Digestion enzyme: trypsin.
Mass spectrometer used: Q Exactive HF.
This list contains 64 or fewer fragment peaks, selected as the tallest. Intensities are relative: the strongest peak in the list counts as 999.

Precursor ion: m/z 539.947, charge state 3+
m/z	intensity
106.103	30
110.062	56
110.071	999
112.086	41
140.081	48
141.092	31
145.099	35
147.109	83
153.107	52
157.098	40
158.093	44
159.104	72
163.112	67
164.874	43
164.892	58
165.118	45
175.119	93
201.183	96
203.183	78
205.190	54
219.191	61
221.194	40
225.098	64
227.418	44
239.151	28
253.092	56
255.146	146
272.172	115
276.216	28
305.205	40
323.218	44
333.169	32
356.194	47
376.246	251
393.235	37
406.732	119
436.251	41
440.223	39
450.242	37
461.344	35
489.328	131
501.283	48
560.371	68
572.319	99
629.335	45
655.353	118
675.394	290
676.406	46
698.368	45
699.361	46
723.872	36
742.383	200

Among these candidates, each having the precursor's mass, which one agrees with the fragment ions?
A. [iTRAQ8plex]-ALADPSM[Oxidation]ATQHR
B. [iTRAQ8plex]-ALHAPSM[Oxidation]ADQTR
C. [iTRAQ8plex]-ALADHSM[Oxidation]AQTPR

C: [iTRAQ8plex]-ALADHSM[Oxidation]AQTPR. Matched b and y ion counts: 5 for A, 3 for B and 10 for C.

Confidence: confident, 99%
Fragment ions: 175.119 is y1 | 272.172 is y2 | 501.283 is y4 | 572.319 is y5 | 376.246 is b1 | 489.328 is b2 | 560.371 is b3 | 675.394 is b4 | 406.732 is b5++ | 450.242 is b6++ | 158.093 is y1-NH3 | 255.146 is y2-NH3 | 356.194 is y3-NH3 | 655.353 is y6-CH4SO | 742.383 is y7-CH4SO | 461.344 is a2 | 225.098 is HS internal | 253.092 is DH internal | 110.071 is imm(H) | 112.086 is imm(R-NH3)